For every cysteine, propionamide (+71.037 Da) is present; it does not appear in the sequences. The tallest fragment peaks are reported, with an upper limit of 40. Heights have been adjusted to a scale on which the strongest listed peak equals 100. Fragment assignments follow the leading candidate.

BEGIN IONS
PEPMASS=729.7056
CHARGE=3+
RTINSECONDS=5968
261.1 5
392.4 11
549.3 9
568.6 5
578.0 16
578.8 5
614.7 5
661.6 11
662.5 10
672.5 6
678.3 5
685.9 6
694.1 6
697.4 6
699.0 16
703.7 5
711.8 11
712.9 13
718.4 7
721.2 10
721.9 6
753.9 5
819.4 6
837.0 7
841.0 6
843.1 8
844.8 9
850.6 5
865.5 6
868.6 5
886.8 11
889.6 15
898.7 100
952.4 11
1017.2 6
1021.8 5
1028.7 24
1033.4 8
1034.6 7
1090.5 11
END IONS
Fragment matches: {"392.4": "y3", "865.5": "y8", "1033.4": "y10", "1090.5": "y11", "549.3": "b11^2", "578.0": "b12^2", "661.6": "b14^2", "753.9": "b16^2", "898.7": "b19^2", "1028.7": "b21^2", "678.3": "b7-NH3", "889.6": "b19-H2O^2"}
Best hit: EVGKPALEAMAGPAPSSTTPYI
Assignment confidence: probable
Other candidates: none in contention
Calculated mass: 2186.0929 Da; Precursor mass error: +0.9 ppm; Explained intensity: 52%; Backbone bonds with an ion: 6 of 21; Protein: Propanediol utilization microcompartment protein PduB (CPZ25_010725, A0A4P9C8C6); Protein positions: 240-261; Organism: Eubacterium maltosivorans; Neutral mass: 2186.095 Da

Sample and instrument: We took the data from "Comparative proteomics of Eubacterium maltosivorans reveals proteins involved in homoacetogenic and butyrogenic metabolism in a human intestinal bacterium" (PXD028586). The biological source of the sample is Eubacterium maltosivorans. Cells harvested at late exponential phase; in-stage-tip preparation with DTT reduction, acrylamide alkylation, on-tip trypsin digestion on C18 membranes; nanoLC-MS/MS on an LTQ-Orbitrap XL. The enzyme used for digestion was trypsin. These are CID spectra. Fragments were measured at unit resolution, so match them within 0.5 m/z.